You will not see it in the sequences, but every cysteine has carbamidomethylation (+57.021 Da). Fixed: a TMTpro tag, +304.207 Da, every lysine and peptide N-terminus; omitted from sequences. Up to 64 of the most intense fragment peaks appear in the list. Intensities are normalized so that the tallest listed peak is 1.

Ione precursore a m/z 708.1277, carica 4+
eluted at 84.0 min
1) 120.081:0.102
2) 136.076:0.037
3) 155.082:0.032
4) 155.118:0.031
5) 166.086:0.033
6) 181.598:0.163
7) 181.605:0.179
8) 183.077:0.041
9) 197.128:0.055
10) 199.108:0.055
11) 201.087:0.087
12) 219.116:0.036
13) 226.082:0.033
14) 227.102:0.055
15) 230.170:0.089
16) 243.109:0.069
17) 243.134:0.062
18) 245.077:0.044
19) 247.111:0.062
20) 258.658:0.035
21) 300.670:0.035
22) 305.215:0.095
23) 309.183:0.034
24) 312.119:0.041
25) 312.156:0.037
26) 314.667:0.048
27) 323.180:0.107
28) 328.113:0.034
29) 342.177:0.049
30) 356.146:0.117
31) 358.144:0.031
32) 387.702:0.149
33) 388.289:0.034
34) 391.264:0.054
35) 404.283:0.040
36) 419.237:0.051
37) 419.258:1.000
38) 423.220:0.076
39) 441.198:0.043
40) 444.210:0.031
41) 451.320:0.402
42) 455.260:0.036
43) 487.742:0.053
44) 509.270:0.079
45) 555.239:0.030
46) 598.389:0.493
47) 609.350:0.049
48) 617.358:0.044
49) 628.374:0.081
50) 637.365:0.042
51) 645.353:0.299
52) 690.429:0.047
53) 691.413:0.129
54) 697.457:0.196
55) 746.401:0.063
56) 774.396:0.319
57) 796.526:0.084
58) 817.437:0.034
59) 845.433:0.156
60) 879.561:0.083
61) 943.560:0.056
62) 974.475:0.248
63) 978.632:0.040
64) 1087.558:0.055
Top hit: NPEEAELEDTLNQVM(+15.99)VVFK (0.99)
Chemical formula: C112[13C]14H203N25[15N]4O41S; Calculated monoisotopic mass: 2828.4763 Da; Bonds covered: 11 of 18; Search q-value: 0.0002; Taxon: Mus musculus
Assigned peaks:
  451.320 y1
  598.389 y2
  697.457 y3
  796.526 y4
  943.560 y5
  419.258 b1
  645.353 b3
  774.396 b4
  845.433 b5
  974.475 b6
  1087.558 b7
  879.561 y5-CH4SO
  978.632 y6-CH4SO
  391.264 a1
  617.358 a3
  746.401 a4
  817.437 a5
  183.077 int EA-H2O
  199.108 int PE-CO
  201.087 int EA
  219.116 int VM(+15.99)-CO
  227.102 int PE
  243.109 int NQ
  243.134 int EL
  245.077 int ED
  247.111 int VM(+15.99)
  342.177 int NQV
  356.146 int PEE
  444.210 int DTLN
  455.260 int LNQV
  120.081 Imm-F
  305.215 tag ion

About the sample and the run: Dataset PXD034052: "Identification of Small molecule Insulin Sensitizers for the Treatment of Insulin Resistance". The analysed material came from Mus musculus. The sample: multiplex: pooled TMTpro-16plex channels of mixed experimental conditions. The protease here was trypsin. Instrument and fragmentation method: Orbitrap Eclipse, HCD.